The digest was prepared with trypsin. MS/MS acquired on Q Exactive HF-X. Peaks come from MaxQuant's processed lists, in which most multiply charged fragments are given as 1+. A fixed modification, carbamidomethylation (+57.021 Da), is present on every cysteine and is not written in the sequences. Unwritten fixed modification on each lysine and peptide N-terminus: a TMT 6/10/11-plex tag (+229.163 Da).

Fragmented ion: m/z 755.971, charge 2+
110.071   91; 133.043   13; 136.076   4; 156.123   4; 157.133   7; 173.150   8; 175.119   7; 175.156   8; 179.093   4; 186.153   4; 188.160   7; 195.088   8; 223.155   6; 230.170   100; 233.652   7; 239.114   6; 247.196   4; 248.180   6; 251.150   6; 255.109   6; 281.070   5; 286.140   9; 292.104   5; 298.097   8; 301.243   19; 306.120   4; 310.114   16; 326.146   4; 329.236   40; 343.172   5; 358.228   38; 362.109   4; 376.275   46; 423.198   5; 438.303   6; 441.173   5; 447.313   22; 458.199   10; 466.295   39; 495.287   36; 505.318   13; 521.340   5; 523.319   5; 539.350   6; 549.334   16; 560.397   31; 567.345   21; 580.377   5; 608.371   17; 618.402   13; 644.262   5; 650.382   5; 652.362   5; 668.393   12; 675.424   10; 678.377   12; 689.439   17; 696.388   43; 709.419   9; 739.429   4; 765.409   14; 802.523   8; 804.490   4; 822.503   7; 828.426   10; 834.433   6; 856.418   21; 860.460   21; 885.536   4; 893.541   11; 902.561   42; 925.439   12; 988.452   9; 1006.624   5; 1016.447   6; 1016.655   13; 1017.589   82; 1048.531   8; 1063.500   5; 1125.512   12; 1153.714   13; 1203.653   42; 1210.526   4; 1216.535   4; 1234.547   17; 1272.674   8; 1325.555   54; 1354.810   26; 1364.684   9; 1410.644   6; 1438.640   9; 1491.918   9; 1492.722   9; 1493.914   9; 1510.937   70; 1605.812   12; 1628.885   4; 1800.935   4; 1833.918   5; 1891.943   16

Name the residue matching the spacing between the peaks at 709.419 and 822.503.
Peak-to-peak difference 113.084; matches leucine or isoleucine (L/I), residue mass 113.084.

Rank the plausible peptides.
QHITLALEK
Estimated probability: 99%

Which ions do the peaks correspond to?
376.275	y1
505.318	y2
618.402	y3
689.439	y4
802.523	y5
1016.655	y7
1153.714	y8
358.228	b1
495.287	b2
608.371	b3
709.419	b4
822.503	b5
893.541	b6
1006.624	b7
804.490	b5-H2O
580.377	a3
1510.937	precursor
110.071	immonium H
230.170	cleaved tag

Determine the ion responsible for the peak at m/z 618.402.
At m/z 618.402: y3, corresponding to the last 3 residues (LEK), charge 1+.